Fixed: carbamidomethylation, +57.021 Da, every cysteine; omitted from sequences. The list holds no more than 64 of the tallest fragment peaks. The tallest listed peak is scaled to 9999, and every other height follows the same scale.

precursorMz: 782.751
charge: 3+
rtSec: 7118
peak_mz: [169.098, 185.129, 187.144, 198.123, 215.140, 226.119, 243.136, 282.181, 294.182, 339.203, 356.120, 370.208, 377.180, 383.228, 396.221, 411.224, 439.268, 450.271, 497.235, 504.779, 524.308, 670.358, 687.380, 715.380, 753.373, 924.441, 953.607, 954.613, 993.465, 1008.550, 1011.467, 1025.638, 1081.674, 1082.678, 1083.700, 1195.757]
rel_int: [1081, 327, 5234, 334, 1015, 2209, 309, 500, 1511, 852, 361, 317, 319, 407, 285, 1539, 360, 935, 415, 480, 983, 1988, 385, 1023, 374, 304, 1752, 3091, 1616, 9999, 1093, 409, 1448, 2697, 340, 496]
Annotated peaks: y2 +FK at 294.182; y4 +GV at 450.271; y6 +GY at 670.358; y9 +PQL at 1008.550; y9++ at 504.779; b2 +TI at 215.140; b4 +PA at 383.228; a2 at 187.144; internal-PA at 169.098; internal-AL at 185.129; internal-PQ-CO at 198.123; internal-PQ at 226.119; internal-LE at 243.136; internal-IPA at 282.181; internal-IPQ at 339.203; internal-GYGV at 377.180; internal-PQLG at 396.221; internal-PALE at 411.224; internal-PALEL at 524.308
Candidate: TIPALELNDGNSIPQLGYGVFK
Est. probability: 0.90
Bonds covered: 6 of 21 | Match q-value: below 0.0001 | Measured neutral mass: 2345.231 Da | Residues the ladder does not order: T1-I2, P3-A4, L5-I13, P14-L16, G17-Y18, G19-V20, F21-K22

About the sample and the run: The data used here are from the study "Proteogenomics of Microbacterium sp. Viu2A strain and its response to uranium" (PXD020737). Sample organism: Microbacterium sp. Experimental condition: strain: Viu2A. The digesting enzyme was trypsin. Spectra from Q Exactive HF.